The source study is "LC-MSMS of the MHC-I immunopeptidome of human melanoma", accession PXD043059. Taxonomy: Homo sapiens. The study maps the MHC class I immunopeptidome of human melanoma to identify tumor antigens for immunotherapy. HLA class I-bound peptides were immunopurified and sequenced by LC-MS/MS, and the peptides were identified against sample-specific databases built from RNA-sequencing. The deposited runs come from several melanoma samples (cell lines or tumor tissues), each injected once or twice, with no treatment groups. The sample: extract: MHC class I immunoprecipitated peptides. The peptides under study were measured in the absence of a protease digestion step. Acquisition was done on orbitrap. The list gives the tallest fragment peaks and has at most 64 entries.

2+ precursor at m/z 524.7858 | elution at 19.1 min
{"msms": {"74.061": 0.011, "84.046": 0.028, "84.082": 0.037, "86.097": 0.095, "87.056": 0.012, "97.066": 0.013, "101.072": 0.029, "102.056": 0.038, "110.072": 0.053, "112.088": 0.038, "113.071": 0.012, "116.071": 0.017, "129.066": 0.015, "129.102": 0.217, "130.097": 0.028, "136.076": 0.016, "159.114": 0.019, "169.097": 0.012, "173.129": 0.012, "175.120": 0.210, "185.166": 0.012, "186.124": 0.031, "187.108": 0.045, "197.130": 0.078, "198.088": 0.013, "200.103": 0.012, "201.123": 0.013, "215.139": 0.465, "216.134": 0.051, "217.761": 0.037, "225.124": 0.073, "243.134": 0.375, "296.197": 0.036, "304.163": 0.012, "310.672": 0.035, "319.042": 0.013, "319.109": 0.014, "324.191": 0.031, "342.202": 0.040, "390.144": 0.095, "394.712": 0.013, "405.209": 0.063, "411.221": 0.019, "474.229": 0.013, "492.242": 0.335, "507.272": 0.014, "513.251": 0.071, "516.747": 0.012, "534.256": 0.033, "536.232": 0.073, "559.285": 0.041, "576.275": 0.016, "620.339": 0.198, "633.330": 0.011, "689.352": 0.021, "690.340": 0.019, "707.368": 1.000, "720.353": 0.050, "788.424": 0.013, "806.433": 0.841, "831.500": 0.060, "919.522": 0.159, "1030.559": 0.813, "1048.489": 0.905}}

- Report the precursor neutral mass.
  Subtract 1.00728 from the m/z and multiply the result by 2: 1047.557 Da.

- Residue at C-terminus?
  Residue: arginine (R).

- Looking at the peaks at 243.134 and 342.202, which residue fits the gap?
  gap=99.068; residue=valine (V); residue mass=99.068

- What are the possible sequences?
  ELVSKSTER (confidence 99%)

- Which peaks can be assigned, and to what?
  {"74.061": "immonium T", "84.046": "immonium E-H2O", "84.082": "immonium K-NH3", "86.097": "immonium L/I", "102.056": "a1", "112.088": "immonium R-NH3", "159.114": "VS-CO internal", "169.097": "VS-H2O internal", "175.120": "y1", "187.108": "VS internal", "215.139": "a2", "216.134": "SK internal", "225.124": "b2-H2O", "243.134": "b2", "304.163": "y2", "310.672": "y5++", "324.191": "b3-H2O", "342.202": "b3", "405.209": "y3", "411.221": "b4-H2O", "474.229": "y4-H2O", "492.242": "y4", "620.339": "y5", "689.352": "y6-H2O", "690.340": "y6-NH3", "707.368": "y6", "788.424": "y7-H2O", "806.433": "y7", "919.522": "y8"}

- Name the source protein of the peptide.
  Phosphatidate phosphatase LPIN1 (LPIN1, Q14693), residues 255 to 263.

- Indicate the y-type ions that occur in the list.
  y1, y2, y3, y4, y5, y6, y7 and y8.

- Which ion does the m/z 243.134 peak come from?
  You are looking at b2 at m/z 243.134, which corresponds to the first 2 residues (EL), charge 1+.

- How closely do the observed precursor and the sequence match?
  The theoretical m/z is 524.7853, which gives an error of +1.0 ppm.